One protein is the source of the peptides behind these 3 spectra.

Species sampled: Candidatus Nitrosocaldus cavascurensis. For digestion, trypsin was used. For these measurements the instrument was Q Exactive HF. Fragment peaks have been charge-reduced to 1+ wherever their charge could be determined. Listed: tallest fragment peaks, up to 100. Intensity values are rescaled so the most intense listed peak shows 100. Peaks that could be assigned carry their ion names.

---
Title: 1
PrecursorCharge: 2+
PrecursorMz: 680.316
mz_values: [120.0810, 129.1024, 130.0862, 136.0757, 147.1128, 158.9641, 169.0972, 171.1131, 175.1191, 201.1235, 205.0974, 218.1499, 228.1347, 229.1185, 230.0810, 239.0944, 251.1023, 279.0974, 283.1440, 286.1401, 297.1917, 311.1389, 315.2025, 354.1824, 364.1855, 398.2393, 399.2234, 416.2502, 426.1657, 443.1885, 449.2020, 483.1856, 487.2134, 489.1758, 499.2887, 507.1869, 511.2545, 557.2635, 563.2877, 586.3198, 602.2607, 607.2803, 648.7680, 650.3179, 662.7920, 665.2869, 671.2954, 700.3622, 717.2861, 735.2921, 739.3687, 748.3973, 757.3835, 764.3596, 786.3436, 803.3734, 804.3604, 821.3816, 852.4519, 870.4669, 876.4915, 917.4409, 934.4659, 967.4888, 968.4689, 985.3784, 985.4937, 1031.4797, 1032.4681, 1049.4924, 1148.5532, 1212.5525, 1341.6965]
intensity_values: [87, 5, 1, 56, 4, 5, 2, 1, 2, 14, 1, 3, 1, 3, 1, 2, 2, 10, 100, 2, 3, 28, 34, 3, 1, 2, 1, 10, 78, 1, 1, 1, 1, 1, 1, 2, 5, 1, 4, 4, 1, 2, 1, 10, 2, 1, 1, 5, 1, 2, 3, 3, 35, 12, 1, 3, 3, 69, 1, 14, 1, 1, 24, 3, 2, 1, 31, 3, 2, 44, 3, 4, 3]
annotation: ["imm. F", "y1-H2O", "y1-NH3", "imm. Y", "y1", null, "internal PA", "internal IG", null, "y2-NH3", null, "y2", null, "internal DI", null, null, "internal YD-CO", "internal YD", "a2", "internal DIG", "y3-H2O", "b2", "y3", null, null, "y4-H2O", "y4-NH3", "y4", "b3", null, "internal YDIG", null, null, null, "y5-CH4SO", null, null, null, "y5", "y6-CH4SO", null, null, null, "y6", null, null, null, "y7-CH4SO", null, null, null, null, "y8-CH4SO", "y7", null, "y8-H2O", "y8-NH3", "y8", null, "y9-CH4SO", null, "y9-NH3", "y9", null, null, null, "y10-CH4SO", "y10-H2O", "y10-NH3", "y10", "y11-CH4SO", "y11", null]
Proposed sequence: FYDIGNSM(+15.99)TPAK, 99%

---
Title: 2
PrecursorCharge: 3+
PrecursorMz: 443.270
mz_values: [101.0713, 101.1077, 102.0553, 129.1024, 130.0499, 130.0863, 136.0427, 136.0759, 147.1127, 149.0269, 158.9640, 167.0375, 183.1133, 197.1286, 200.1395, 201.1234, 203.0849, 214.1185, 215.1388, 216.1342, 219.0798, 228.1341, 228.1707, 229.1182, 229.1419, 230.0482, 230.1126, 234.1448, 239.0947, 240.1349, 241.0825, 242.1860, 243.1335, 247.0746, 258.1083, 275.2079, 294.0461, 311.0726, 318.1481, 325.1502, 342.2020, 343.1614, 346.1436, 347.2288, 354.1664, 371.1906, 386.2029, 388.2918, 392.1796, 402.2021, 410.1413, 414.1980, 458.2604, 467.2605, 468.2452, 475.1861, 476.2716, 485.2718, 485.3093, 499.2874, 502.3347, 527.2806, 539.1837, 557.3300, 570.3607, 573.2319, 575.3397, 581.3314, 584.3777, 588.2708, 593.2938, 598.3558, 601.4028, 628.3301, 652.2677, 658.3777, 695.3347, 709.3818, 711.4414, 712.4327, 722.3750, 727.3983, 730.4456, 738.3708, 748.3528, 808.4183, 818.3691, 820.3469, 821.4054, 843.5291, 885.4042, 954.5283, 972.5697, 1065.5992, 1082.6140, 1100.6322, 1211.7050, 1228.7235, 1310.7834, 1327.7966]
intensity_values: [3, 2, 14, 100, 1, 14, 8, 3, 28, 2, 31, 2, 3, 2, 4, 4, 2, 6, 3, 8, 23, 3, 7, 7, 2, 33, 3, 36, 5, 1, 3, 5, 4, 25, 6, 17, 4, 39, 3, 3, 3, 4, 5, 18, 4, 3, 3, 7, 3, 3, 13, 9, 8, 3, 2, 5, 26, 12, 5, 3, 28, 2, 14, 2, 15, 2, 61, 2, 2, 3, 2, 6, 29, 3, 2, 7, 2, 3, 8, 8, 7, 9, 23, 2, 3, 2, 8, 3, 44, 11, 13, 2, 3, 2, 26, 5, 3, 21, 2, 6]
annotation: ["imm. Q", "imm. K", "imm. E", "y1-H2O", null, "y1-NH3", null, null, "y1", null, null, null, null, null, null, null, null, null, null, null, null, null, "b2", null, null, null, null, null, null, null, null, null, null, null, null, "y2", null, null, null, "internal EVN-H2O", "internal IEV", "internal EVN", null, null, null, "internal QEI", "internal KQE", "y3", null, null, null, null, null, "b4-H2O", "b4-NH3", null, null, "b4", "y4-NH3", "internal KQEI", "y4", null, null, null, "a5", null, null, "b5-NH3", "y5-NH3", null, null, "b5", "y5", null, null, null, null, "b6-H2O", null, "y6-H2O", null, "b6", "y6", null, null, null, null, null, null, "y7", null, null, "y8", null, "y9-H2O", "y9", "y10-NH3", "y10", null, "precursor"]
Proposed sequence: VKQEIEVNIKK, 99%

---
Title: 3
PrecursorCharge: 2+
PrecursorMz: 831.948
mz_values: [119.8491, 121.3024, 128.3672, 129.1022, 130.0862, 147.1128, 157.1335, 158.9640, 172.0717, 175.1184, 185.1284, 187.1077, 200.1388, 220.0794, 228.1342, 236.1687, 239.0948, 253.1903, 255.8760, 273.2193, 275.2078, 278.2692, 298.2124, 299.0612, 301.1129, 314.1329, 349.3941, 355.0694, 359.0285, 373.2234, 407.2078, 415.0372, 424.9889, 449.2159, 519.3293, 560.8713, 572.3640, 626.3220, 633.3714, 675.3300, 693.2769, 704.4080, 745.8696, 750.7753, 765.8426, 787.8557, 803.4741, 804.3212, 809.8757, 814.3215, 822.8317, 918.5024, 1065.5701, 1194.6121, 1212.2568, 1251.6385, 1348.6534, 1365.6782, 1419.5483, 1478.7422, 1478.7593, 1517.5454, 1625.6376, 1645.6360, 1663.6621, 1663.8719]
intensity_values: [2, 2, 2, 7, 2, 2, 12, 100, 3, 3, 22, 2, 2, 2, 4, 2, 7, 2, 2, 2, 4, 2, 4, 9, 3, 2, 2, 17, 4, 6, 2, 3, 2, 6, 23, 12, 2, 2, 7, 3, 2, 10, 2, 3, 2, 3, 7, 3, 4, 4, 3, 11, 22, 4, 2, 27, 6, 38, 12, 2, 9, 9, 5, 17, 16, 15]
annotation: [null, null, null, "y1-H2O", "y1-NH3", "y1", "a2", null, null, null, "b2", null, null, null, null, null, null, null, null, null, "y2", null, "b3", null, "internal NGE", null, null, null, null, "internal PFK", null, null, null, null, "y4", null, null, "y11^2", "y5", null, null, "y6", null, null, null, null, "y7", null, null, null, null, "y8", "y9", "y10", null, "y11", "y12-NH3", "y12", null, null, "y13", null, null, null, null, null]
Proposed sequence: ALINGEFDVANPFKK, 99%

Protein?
Fe-S oxidoreductase (NCAV_0726, A0A2K5AQL7).

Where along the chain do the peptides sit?
ALINGEFDVANPFKK (213-227), VKQEIEVNIKK (300-310), FYDIGNSMTPAK (492-503).

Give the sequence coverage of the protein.
38 of 575 residues (7%).